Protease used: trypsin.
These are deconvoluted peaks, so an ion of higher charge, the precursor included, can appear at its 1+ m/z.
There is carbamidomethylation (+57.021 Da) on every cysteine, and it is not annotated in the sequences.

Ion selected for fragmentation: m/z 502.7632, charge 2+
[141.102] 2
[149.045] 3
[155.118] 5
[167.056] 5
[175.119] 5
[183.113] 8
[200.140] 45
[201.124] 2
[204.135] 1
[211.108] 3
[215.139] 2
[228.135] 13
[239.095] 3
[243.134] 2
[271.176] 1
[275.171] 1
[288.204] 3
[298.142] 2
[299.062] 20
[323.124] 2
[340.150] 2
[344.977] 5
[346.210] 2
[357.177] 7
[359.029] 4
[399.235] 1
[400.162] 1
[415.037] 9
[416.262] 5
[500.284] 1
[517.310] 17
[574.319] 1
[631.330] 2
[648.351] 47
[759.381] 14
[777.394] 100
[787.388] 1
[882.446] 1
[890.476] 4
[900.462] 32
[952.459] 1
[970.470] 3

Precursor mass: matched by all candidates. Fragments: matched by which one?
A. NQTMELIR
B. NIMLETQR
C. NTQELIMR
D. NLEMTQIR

The answer is D. Matching b and y ions: 3 for A, 4 for B, 2 for C and 9 for D.

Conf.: confident, 99%
Peak identities: 175.119 y1 | 288.204 y2 | 416.262 y3 | 517.310 y4 | 648.351 y5 | 777.394 y6 | 890.476 y7 | 228.135 b2 | 357.177 b3 | 271.176 y2-NH3 | 399.235 y3-NH3 | 500.284 y4-NH3 | 631.330 y5-NH3 | 759.381 y6-H2O | 211.108 b2-NH3 | 340.150 b3-NH3 | 200.140 a2 | 215.139 internal LE-CO | 243.134 internal LE